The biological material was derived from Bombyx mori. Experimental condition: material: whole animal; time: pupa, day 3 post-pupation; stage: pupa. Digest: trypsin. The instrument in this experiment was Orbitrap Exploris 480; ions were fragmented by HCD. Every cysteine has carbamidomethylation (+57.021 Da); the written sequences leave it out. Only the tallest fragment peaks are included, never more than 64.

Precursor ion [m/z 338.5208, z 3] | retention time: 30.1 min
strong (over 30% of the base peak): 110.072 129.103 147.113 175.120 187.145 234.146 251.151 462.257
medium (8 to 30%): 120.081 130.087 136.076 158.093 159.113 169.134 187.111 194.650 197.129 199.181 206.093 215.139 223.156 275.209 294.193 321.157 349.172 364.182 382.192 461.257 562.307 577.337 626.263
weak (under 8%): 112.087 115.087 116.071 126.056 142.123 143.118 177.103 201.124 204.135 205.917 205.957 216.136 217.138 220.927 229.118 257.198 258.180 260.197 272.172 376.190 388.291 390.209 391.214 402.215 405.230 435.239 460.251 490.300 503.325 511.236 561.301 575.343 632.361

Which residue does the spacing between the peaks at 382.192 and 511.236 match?
The difference is 129.044, which corresponds to glutamate (E), residue mass 129.043.

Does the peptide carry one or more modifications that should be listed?
Negative.

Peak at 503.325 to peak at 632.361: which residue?
The step is 129.036; glutamate (E) has residue mass 129.043 and matches it.

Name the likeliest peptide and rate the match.
HLMEDIKK
Chance of being right: 99%
Not ruled out: -

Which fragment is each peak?
129.103 y1-H2O
110.072 immonium H
251.151 b2
147.113 y1
194.650 y3++
130.087 y1-NH3
275.209 y2
223.156 a2
364.182 b3-H2O
626.263 b5
382.192 b3
388.291 y3
511.236 b4
257.198 y2-H2O
258.180 y2-NH3
632.361 y5
503.325 y4

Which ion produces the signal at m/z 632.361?
What appears at m/z 632.361 is y5, namely the last 5 residues (EDIKK), charge 1+.

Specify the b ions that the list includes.
b2, b3, b4 and b5.

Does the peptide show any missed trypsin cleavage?
1, located after K7.

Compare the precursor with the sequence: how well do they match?
The expected m/z is 338.5198, making the error +3.0 ppm.